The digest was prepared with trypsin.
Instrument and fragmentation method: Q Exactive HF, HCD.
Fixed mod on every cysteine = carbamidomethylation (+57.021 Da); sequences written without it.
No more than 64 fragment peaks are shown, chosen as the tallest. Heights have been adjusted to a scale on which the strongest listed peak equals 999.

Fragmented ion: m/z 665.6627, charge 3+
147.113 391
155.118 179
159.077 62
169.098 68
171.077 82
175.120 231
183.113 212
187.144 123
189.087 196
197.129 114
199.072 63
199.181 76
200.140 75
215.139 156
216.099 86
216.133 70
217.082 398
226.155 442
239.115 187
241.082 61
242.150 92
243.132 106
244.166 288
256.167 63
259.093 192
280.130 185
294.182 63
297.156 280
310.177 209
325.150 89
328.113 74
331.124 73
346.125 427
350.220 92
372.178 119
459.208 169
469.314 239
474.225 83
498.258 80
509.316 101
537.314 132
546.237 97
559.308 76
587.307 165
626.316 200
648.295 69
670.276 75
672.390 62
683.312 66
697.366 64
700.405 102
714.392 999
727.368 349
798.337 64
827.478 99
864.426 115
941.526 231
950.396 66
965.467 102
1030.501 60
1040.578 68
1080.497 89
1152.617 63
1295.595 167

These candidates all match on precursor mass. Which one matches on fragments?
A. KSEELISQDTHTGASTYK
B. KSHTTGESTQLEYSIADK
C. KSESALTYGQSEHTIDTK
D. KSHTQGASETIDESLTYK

It's A: KSEELISQDTHTGASTYK. b and y ion matches: 14 for A, 2 for B, 3 for C and 3 for D.

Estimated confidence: 0.99
Fragment ions:
147.113 → y1
216.099 → int GAS
216.133 → b2
310.177 → y2
328.113 → int SEE-H2O
331.124 → int SQD
346.125 → int SEE
372.178 → int EEL
459.208 → int SEEL
474.225 → b4
498.258 → y4
559.308 → a5
587.307 → b5
626.316 → y6
648.295 → y12(2+)
727.368 → y7
864.426 → y8
965.467 → y9
1030.501 → b9
1080.497 → y10
1295.595 → y12